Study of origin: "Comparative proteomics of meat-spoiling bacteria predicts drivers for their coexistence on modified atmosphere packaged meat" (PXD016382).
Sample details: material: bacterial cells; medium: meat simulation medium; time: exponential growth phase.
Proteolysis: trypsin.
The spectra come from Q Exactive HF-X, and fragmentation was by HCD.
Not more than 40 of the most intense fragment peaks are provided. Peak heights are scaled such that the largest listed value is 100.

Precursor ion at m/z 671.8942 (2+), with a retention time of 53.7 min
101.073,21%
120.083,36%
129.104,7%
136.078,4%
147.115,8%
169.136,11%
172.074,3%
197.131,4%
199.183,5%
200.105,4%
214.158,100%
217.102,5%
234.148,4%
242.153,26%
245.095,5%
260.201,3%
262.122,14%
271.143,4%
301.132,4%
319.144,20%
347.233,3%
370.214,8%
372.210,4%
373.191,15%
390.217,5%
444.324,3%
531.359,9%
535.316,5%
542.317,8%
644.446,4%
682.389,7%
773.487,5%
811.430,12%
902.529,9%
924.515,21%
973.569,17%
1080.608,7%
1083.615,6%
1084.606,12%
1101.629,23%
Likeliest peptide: (+57.02)-AIQAEEISALIK
ID confidence: about even
Neutral mass: 1341.774 Da
Peak labels: y1 (147.12) | y2 (260.20) | y4 (444.32) | y5 (531.36) | y6 (644.45) | y7 (773.49) | y8 (902.53) | y9 (973.57) | y10 (1101.63) | b2 (242.15) | b3 (370.21) | y1-H2O (129.10) | y10-H2O (1083.62) | y10-NH3 (1084.61) | y10-H2O++ (542.32) | a1 (101.07) | a2 (214.16) | internal QA (200.11)